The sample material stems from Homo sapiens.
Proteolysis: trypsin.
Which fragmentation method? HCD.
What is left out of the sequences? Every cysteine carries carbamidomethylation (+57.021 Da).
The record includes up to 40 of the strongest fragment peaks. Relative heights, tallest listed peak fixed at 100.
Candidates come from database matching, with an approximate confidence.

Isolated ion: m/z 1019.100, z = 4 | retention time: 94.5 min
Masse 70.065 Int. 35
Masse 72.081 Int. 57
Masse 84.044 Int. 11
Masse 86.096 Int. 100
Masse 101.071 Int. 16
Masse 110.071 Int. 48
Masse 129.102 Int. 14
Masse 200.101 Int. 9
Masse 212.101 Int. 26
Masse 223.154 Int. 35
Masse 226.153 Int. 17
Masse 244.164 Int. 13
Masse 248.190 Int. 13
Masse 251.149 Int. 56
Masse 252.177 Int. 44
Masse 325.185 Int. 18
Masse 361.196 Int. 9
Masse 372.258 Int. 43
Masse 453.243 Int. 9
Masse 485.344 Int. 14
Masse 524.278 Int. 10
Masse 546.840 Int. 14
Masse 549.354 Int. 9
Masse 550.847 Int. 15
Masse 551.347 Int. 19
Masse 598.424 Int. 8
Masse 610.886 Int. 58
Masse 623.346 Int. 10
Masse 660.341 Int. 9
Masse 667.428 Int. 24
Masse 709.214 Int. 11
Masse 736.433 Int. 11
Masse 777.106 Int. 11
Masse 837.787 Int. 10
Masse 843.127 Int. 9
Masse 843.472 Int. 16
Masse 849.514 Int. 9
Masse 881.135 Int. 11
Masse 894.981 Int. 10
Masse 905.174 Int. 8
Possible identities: {"HLQLAIRNDEELNKLLGGVTIAQGGVLPNIQAVLLPKK": 0.60, "other": 0.40}
Precursor neutral mass: 4072.371 Da
Matched peaks:
y3: 372.26
y4: 485.34
y5: 598.42
y11^2: 610.89
y12^2: 667.43
b2: 251.15
b11^2: 660.34
b23^3: 843.13
y1-H2O: 129.10
b3-H2O: 361.20
a2: 223.15
int(AQ): 200.10
int(PN): 212.10
int(PK): 226.15
int(LPN): 325.19
int(PNIQ): 453.24
int(PNIQA): 524.28
int(PNIQAV): 623.35
immonium P: 70.07
immonium V: 72.08
immonium E-H2O: 84.04
immonium L/I: 86.10
immonium Q: 101.07
immonium H: 110.07